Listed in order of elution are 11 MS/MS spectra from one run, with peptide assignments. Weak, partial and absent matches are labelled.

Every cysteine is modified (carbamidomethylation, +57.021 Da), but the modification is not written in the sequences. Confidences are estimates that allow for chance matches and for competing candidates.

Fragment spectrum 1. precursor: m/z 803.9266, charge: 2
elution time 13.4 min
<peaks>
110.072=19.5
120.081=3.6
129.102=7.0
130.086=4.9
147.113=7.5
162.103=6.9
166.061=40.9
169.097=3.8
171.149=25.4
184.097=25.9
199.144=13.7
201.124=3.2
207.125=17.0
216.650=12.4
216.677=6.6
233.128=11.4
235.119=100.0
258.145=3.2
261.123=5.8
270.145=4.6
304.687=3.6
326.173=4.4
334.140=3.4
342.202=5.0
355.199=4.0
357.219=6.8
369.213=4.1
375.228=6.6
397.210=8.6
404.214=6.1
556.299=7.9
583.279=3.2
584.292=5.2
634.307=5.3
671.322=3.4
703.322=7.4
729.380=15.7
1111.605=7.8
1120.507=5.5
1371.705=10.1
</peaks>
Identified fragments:
147.113 → y1
375.228 → y2
729.380 → y5
1111.605 → y9
556.299 → y9(2+)
1371.705 → y11
235.119 → b2
129.102 → y1-H2O
130.086 → y1-NH3
207.125 → a2
169.097 → int PA
233.128 → int PY-CO
261.123 → int PY
110.072 → imm(H)
Candidate peptides:
1. PHPYPALTPEQK(+100.02)K at M+1: low, 40%

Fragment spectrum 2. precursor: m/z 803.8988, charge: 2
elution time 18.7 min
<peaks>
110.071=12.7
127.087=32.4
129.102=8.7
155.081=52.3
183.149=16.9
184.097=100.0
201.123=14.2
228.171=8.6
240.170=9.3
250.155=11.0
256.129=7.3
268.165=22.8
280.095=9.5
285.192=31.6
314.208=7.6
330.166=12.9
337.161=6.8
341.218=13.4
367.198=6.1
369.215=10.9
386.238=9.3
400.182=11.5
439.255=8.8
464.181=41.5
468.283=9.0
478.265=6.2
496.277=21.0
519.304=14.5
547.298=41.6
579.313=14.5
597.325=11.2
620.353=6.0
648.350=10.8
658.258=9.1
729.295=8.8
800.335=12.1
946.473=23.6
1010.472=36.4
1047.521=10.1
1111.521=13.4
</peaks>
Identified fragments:
280.095 → y2
464.181 → y4
658.258 → y6
729.295 → y7
800.335 → y8
1010.472 → y10
1111.521 → y11
155.081 → b2
268.165 → b3
496.277 → b4
597.325 → b5
400.182 → y4-CH4SO
946.473 → y10-CH4SO
1047.521 → y11-CH4SO
250.155 → b3-H2O
478.265 → b4-H2O
579.313 → b5-H2O
127.087 → a2
240.170 → a3
468.283 → a4
330.166 → int K(+100.02)T
337.161 → int AAGH
439.255 → int PLK(+100.02)
547.298 → int PIAAGH
110.071 → imm(H)
Candidate peptides:
1. GPLK(+100.02)TPIAAGHPSM(+15.99)N: high, 90%
Modified residues: succinylation on K4 and oxidation on M14 | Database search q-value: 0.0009 | Order not shown by the fragments: G1-P2, P6-I7, G10-H11, P12-S13, M14-N15

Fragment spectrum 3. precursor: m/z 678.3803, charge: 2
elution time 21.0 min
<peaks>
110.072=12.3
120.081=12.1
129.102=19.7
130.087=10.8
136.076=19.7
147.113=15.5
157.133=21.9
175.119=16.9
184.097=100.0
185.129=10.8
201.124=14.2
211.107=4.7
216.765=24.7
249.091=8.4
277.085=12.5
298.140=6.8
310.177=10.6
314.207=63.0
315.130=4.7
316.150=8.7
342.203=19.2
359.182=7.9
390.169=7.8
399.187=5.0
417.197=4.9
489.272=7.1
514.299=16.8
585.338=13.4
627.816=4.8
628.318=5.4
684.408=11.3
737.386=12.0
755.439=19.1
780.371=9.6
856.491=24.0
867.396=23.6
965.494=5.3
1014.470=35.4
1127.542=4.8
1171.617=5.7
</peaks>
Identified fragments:
175.119 → y1
514.299 → y4
585.338 → y5
684.408 → y6
755.439 → y7
856.491 → y8
1171.617 → y10
185.129 → b2
157.133 → a2
399.187 → int SK(+100.02)T-H2O
417.197 → int SK(+100.02)T
Candidate peptides:
1. AISK(+100.02)TAVAPIER: high, 90%
Modified residues: succinylation on K4 | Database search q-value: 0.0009 | Order not shown by the fragments: A1-I2, S3-K4, P9-E11

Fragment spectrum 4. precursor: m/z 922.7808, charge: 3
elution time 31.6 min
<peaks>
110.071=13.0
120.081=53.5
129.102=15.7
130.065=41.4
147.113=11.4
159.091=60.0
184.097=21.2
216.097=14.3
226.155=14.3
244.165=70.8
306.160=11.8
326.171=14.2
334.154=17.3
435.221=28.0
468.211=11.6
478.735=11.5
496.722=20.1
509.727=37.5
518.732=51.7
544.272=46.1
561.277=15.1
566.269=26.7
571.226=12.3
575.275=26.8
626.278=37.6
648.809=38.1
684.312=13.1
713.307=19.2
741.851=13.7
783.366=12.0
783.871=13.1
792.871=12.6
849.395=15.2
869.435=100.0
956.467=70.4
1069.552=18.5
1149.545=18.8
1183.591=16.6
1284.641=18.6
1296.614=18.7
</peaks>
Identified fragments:
147.113 → y1
244.165 → y2
544.272 → y6
869.435 → y8
435.221 → y8(2+)
956.467 → y9
478.735 → y9(2+)
1069.552 → y10
1183.591 → y11
1284.641 → y12
571.226 → b6
684.312 → b7
468.211 → b9(2+)
518.732 → b10(2+)
1149.545 → b11
575.275 → b11(2+)
1296.614 → b12
648.809 → b12(2+)
741.851 → b13(2+)
849.395 → b15(2+)
129.102 → y1-H2O
226.155 → y2-H2O
509.727 → b10-H2O(2+)
566.269 → b11-H2O(2+)
783.366 → b14-H2O(2+)
216.097 → int TN
306.160 → int FW-CO
326.171 → int PK(+100.02)
334.154 → int FW
626.278 → int PK(+100.02)GGGE
110.071 → imm(H)
120.081 → imm(F)
159.091 → imm(W)
783.871 → b14-H2O(2+)+i
Candidate peptides:
1. FN(+0.98)GGGHINHTIFWTNLSPK(+100.02)GGGEPK: low, 40%

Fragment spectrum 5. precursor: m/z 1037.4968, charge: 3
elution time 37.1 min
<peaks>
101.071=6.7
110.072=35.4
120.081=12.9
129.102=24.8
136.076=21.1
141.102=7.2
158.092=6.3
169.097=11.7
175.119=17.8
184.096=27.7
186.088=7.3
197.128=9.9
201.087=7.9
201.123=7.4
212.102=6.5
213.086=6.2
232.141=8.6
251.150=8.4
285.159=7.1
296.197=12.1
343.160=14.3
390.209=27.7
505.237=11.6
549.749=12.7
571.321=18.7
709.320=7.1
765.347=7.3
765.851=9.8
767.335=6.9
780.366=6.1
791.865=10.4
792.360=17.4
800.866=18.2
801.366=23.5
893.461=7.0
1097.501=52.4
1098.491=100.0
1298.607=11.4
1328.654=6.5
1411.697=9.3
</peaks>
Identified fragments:
175.119 → y1
390.209 → y3
505.237 → y4
767.335 → y6
1098.491 → y9
549.749 → y9(2+)
1298.607 → y11
1411.697 → y12
765.347 → b13(2+)
800.866 → b14(2+)
158.092 → y1-NH3
213.086 → b2-H2O
791.865 → b14-H2O(2+)
792.360 → b14-NH3(2+)
141.102 → int PA-CO
169.097 → int PA
186.088 → int NA
197.128 → int VP
201.087 → int AE
201.123 → int TV
285.159 → int NAV
343.160 → int K(+100.02)N
101.071 → imm(Q)
110.072 → imm(H)
120.081 → imm(F)
136.076 → imm(Y)
765.851 → b13(2+)+i
801.366 → b14(2+)+i
Candidate peptides:
1. ETAENYLGHTAK(+100.02)NAVITVPAYFN(+0.98)DSQR: low, 40%

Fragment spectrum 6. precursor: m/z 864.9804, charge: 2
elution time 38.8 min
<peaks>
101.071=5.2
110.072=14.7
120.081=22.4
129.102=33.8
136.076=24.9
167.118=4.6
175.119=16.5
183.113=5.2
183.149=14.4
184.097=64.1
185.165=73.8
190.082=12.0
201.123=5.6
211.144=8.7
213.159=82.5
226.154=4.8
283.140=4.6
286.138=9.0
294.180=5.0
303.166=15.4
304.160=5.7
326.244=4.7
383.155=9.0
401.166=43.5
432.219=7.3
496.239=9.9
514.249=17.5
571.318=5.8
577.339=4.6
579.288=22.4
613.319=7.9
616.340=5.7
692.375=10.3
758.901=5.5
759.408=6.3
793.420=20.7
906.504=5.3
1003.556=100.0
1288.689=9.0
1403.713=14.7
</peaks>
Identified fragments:
175.119 → y1
304.160 → y2
432.219 → y3
579.288 → y4
692.375 → y5
793.420 → y6
906.504 → y7
1003.556 → y8
616.340 → y9(2+)
1288.689 → y10
1403.713 → y11
758.901 → y12(2+)
213.159 → b2
326.244 → b3
185.165 → a2
183.149 → int PI-CO
211.144 → int PI
286.138 → int GK(+100.02)
401.166 → int N(+0.98)GK(+100.02)
514.249 → int IN(+0.98)GK(+100.02)
101.071 → imm(Q)
120.081 → imm(F)
759.408 → y12(2+)+i
Candidate peptides:
1. LVIN(+0.98)GK(+100.02)PITIFQER: high, 90%
Modified residues: deamidation on N4 and succinylation on K6 | Order not shown by the fragments: L1-V2

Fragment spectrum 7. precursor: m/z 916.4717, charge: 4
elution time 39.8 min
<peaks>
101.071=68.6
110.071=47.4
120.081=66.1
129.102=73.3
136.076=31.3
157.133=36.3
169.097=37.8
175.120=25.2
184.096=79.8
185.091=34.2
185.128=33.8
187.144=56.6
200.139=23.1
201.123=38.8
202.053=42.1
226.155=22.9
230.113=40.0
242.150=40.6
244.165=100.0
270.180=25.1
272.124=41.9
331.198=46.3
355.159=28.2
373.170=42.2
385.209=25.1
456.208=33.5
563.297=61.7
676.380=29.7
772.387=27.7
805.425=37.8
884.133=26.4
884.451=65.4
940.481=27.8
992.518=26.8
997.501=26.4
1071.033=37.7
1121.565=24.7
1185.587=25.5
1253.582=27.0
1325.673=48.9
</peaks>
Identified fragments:
244.165 → y2
331.198 → y3
992.518 → y8
940.481 → y17(2+)
997.501 → y18(2+)
1071.033 → y19(2+)
1325.673 → y23(2+)
272.124 → b3
373.170 → b4
772.387 → b8
129.102 → y1-H2O
226.155 → y2-H2O
355.159 → b4-H2O
456.208 → b5-H2O
101.071 → imm(Q)
110.071 → imm(H)
120.081 → imm(F)
Candidate peptides:
1. GDVTTQVALQPALK(+100.02)FNGGGHIN(+0.98)HTIFWTNLSPK: very low, 30%
2. GDVTTQVALQPALK(+100.02)FN(+0.98)GGGHINHTIFWTNLSPK: very low, 10%

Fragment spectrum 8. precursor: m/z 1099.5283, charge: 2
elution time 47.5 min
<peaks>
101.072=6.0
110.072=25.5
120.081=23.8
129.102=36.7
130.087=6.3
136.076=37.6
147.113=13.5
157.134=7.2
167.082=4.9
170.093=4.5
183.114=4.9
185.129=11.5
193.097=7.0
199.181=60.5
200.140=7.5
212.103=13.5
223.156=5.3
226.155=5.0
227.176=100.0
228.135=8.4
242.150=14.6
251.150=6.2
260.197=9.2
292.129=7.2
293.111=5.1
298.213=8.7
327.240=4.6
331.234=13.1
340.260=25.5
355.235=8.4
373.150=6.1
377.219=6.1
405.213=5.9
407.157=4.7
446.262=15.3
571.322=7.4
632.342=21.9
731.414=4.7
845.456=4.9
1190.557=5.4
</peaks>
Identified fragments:
331.234 → y3
1190.557 → y10
227.176 → b2
340.260 → b3
200.140 → y2-H2O
199.181 → a2
157.134 → int LA-CO
185.129 → int LA
242.150 → int LAG
292.129 → int AGY
298.213 → int LLA
355.235 → int LLAG
373.150 → int WDA
405.213 → int LAGY
407.157 → int AGYD
120.081 → imm(F)
136.076 → imm(Y)
Candidate peptides:
1. LLLAGYDDFNCNVWDALKA: low, 50%

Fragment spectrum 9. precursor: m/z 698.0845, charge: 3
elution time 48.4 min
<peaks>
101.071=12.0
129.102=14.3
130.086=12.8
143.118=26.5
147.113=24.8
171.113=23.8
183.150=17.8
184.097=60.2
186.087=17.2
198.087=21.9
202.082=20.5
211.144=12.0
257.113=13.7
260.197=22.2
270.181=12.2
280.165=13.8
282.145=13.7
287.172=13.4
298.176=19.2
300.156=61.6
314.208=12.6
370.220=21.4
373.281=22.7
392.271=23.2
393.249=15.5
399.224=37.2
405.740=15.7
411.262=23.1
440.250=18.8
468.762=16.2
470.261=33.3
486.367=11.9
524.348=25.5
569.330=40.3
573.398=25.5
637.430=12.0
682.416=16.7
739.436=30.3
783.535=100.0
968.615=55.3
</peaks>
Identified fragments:
147.113 → y1
260.197 → y2
373.281 → y3
486.367 → y4
573.398 → y5
783.535 → y7
392.271 → y7(2+)
968.615 → y9
300.156 → b2
399.224 → b3
470.261 → b4
569.330 → b5
682.416 → b6
739.436 → b7
370.220 → b7(2+)
405.740 → b8(2+)
129.102 → y1-H2O
130.086 → y1-NH3
282.145 → b2-H2O
440.250 → b9-H2O(2+)
468.762 → b10-H2O(2+)
143.118 → int VA-CO
171.113 → int VA
183.150 → int PL-CO
186.087 → int GQ
202.082 → int SGG
211.144 → int PL
270.181 → int VAV
280.165 → int PLS-H2O
298.176 → int PLS
314.208 → int LSL
411.262 → int PLSL
524.348 → int PLSLL
637.430 → int PLSLLL
101.071 → imm(Q)
Candidate peptides:
1. AK(+100.02)VAVLGASGGIGQPLSLLLK: high, 90%
Modified residues: succinylation on K2 | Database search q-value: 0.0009 | Order not shown by the fragments: A1-K2, S9-I12, G13-Q14, P15-L16

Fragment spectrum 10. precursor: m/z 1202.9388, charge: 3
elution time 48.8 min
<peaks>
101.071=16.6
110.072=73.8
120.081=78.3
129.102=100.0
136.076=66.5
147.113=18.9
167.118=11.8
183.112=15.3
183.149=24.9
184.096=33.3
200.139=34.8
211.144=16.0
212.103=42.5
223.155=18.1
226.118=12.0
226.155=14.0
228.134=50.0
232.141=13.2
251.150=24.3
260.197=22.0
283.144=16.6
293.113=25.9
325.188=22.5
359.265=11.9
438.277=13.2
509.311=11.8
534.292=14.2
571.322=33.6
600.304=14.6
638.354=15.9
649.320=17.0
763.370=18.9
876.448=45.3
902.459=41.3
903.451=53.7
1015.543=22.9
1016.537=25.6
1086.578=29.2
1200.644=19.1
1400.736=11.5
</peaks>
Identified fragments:
147.113 → y1
260.197 → y2
359.265 → y3
902.459 → y8
1015.543 → y9
228.134 → b2
600.304 → b5
763.370 → b6
876.448 → b7
1086.578 → b9
129.102 → y1-H2O
200.139 → a2
183.149 → int LP-CO
211.144 → int LP
293.113 → int EY
325.188 → int PIGG
509.311 → int PIGGLA
534.292 → int KEYL
120.081 → imm(F)
136.076 → imm(Y)
1016.537 → y9+i
Candidate peptides:
1. NLDKEYLPIGGLAEFCK(+100.02)ASAELALGENNEVLK at M+1: very low, 30%

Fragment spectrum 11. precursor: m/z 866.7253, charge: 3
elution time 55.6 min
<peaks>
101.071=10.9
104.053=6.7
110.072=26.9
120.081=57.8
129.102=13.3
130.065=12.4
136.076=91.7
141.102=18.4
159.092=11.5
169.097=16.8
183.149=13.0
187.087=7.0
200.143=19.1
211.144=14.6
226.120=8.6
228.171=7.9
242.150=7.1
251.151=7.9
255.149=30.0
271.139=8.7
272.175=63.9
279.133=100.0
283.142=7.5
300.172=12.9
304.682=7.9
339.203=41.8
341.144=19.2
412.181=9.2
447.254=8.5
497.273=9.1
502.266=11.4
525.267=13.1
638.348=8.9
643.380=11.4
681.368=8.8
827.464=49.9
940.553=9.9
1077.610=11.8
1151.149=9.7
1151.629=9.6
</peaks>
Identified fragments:
279.133 → y2
271.139 → b3
129.102 → a2
339.203 → int PLQ
502.266 → int PLQY
101.071 → imm(Q)
104.053 → imm(M)
120.081 → imm(F)
136.076 → imm(Y)
Candidate peptides:
1. VGNIEYFGMGGYYGFPLQYYPY: very low, 35%

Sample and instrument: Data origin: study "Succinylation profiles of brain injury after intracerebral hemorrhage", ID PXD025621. Origin (species): Mus musculus. Conditions of this sample: strain: C57BL/6; material: brain tissue; treatment: sham (saline injection); time: 3 days after surgery; extract: succinyllysine-enriched peptides. Digestion of the proteins employed trypsin. Instrument used: Q Exactive HF. Fragmentation used: HCD.